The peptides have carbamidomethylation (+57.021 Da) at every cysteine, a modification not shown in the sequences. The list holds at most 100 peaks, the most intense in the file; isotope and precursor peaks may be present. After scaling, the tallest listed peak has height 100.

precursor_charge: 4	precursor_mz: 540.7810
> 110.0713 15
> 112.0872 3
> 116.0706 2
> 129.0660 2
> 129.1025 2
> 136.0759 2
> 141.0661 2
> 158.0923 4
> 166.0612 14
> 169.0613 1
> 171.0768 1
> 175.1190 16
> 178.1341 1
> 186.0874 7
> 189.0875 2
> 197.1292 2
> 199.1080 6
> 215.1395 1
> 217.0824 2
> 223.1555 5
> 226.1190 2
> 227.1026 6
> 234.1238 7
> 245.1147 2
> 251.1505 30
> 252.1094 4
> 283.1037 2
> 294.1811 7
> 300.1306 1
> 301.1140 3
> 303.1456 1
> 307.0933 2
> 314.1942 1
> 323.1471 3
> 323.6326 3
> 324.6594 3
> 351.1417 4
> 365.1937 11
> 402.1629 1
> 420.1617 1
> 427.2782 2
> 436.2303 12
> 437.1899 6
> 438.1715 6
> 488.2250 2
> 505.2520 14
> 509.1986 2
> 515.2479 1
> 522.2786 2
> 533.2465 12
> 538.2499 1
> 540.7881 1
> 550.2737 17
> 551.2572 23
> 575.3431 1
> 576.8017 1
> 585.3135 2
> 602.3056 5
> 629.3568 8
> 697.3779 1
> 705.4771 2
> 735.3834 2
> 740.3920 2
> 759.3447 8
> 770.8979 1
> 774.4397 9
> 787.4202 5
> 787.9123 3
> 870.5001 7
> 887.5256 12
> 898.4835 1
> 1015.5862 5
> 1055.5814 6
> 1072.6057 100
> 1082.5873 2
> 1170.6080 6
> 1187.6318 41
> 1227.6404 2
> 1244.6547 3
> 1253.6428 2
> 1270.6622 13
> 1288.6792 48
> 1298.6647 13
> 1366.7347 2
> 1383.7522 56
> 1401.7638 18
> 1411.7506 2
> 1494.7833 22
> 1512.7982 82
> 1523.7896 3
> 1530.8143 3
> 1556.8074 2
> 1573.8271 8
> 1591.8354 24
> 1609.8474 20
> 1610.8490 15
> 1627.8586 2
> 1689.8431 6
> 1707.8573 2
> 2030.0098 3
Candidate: IHNAN[Ammonia-loss]PELTDGQIQAMLRR (prob. 65%); something unlisted (prob. 35%)
Labelled peaks: 175.1190 -> y1, 575.3431 -> y4, 774.4397 -> y6, 887.5256 -> y7, 1015.5862 -> y8, 1072.6057 -> y9, 1187.6318 -> y10, 1288.6792 -> y11, 1401.7638 -> y12, 1530.8143 -> y13, 1627.8586 -> y14, 251.1505 -> b2, 365.1937 -> b3, 436.2303 -> b4, 533.2465 -> b5, 759.3447 -> b7, 158.0923 -> y1-NH3, 314.1942 -> y2-NH3, 427.2782 -> y3-NH3, 629.3568 -> y5-NH3, 870.5001 -> y7-NH3, 1055.5814 -> y9-NH3, 1170.6080 -> y10-NH3, 585.3135 -> y10-H2O++, 1270.6622 -> y11-H2O, 1383.7522 -> y12-H2O, 1512.7982 -> y13-H2O, 1609.8474 -> y14-H2O, 1707.8573 -> y15-NH3, 223.1555 -> a2, 505.2520 -> a5, 141.0661 -> int AN[Ammonia-loss]-CO, 169.0613 -> int AN[Ammonia-loss], 186.0874 -> int NA, 189.0875 -> int TD-CO, 197.1292 -> int LT-H2O, 199.1080 -> int PE-CO, 215.1395 -> int LT, 217.0824 -> int TD, 227.1026 -> int PE, 252.1094 -> int HN, 283.1037 -> int NAN[Ammonia-loss], 301.1140 -> int DGQ, 323.1471 -> int HNA, 402.1629 -> int TDGQ, 420.1617 -> int HNAN[Ammonia-loss], 110.0713 -> immonium H, 112.0872 -> immonium R-NH3, 1610.8490 -> y14-H2O iso1

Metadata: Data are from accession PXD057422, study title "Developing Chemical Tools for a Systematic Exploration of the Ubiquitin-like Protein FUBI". Sample origin: Homo sapiens. Recorded for this sample: strain: HEK293T; material: cell lysate pulldown; extract: neutravidin affinity pulldown. Proteins were cut into peptides with trypsin. Spectrometer: Orbitrap Exploris 480. Charge deconvolution was applied to those fragments whose charge was readable.